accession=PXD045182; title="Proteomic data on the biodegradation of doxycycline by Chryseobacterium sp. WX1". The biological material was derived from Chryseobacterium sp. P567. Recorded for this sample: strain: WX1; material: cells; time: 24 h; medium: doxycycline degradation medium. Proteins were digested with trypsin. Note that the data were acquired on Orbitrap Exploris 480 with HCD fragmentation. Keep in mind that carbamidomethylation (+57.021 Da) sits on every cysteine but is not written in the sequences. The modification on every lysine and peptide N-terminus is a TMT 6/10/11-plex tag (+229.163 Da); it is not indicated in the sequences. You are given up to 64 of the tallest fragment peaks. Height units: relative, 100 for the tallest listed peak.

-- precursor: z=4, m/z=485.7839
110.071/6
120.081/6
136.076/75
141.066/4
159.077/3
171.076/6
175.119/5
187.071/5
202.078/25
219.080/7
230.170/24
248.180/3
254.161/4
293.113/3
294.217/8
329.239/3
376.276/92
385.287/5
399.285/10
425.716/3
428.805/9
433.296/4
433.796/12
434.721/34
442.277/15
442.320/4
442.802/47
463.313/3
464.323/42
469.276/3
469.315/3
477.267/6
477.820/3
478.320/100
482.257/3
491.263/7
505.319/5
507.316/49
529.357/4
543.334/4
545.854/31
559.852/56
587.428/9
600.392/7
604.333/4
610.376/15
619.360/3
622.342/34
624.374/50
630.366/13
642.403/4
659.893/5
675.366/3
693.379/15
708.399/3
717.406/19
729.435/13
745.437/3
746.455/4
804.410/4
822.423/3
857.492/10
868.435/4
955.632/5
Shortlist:
* KPLSAYEADMK (prob. 0.99)
PTMs: only the fixed ones
Formula: C79[13C]12H149N16[15N]3O24S
Theoretical neutral mass: 1939.1057 Da
Precursor mass error: +0.4 ppm
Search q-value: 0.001
Stretches of unproven order: P2-L3
Matched peaks:
b5++: 478.320
y1: 376.276
imm. Y: 136.076
b6++: 559.852
b7++: 624.374
y2: 507.316
b4++: 442.802
y3: 622.342
whole tag: 230.170
b9++: 717.406
y4: 693.379
b4-H2O++: 433.796
b3++: 399.285
b1: 587.428
b1++: 294.217
b8++: 659.893
b5: 955.632
int(AD): 187.071
y2++: 254.161
int(SA-H2O): 141.066
y5-H2O: 804.410
y3-H2O: 604.333
b5-H2O++: 469.315
int(SA): 159.077
b9-H2O++: 708.399
y5: 822.423
int(YE): 293.113
y4-H2O: 675.366